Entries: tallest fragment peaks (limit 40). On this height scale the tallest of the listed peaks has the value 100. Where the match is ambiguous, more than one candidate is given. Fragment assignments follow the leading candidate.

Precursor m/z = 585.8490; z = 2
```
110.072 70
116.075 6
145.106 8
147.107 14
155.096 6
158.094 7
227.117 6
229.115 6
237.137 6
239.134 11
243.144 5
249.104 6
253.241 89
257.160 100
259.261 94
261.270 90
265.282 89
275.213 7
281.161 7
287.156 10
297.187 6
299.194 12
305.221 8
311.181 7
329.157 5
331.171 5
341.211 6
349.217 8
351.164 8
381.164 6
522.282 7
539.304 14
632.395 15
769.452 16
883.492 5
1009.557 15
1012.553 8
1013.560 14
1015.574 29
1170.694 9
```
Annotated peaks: 539.304 y4+, 632.395 b3+, 769.452 b4+, 883.492 b5+, 158.094 y1-NH3+, 522.282 y4-NH3+, 1170.694 precursor+, 110.072 immonium H
Plausible peptides:
1. [TMTpro]-VVEHNIR 0.90
Mods: a TMTpro tag on the N-terminus
Elemental formula: C45[13C]7H88N14[15N]2O14
Monoisotopic mass: 1169.6841 Da
Precursor error: -0.6 ppm
Bonds covered: 3 of 6
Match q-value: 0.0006
From protein: 26S proteasome non-ATPase regulatory subunit 12 (Psmd12, G3HCS4)
Order taken from the database: V1-E3, I6-R7

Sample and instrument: Sample from Cricetulus griseus. Sample details: run type: fraction series; strain: CHO-K1 GS; material: cells; extract: tryptic peptides, high pH reversed-phase fraction; fraction: fraction 2. Proteins were cut into peptides with trypsin. Data acquired on timsTOF Pro.